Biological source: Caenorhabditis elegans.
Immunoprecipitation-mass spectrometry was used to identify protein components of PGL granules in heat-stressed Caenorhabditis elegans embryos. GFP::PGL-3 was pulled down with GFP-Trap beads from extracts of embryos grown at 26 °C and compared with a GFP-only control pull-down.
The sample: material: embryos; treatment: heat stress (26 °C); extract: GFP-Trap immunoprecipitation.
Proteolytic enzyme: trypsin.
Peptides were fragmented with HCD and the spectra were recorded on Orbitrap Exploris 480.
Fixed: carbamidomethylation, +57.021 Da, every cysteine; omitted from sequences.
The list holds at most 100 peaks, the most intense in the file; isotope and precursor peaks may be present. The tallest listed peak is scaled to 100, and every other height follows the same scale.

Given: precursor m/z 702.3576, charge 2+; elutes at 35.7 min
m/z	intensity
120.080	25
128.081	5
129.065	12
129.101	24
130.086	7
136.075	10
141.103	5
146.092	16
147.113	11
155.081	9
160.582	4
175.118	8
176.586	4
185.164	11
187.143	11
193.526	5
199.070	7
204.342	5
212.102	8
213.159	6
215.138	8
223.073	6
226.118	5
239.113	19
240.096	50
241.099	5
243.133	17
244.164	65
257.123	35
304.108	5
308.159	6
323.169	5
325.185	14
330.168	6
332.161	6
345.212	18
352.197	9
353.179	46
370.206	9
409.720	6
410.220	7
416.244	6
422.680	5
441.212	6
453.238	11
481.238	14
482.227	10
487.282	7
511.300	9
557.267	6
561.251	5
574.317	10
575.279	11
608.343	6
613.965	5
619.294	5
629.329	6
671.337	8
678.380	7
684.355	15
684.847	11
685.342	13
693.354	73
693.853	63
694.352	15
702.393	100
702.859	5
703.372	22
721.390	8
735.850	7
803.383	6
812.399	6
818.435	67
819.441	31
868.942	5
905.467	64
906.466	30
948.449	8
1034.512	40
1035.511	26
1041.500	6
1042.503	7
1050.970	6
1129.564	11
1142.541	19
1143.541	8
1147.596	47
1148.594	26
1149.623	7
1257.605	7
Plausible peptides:
  QQLESPFSAATPK	90%
Modifications: none
Error: -6.1 ppm
Matched intensity: 68%
Backbone bonds with an ion: 11 of 12
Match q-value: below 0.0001
Neutral mass: 1402.701 Da
Peak labels:
mz,ion
147.113,y1 +K
244.164,y2 +P
345.212,y3 +T
416.244,y4 +A
487.282,y5 +A
574.317,y6 +S
721.390,y7 +F
818.435,y8 +P
409.720,y8++
905.467,y9 +S
453.238,y9++
1034.512,y10 +E
1147.596,y11 +L
257.123,b2 +QQ
370.206,b3 +L
1257.605,b12
129.101,y1-H2O
130.086,y1-NH3
629.329,y12-H2O++
239.113,b2-H2O
240.096,b2-NH3
352.197,b3-H2O
353.179,b3-NH3
481.238,b4-H2O
482.227,b4-NH3
812.399,b7-H2O
1041.500,b10-H2O
1142.541,b11-H2O
693.354,precursor-H2O++
215.138,LE-CO internal
243.133,LE internal
332.161,SPF internal
575.279,PFSAAT internal
120.080,imm(F)
241.099,b2-NH3 isotope
693.853,precursor-H2O++ isotope
694.352,precursor-H2O++ 2nd isotope
819.441,y8 isotope
906.466,y9 isotope
1035.511,y10 isotope
1042.503,b10-H2O isotope
1143.541,b11-H2O isotope
1148.594,y11 isotope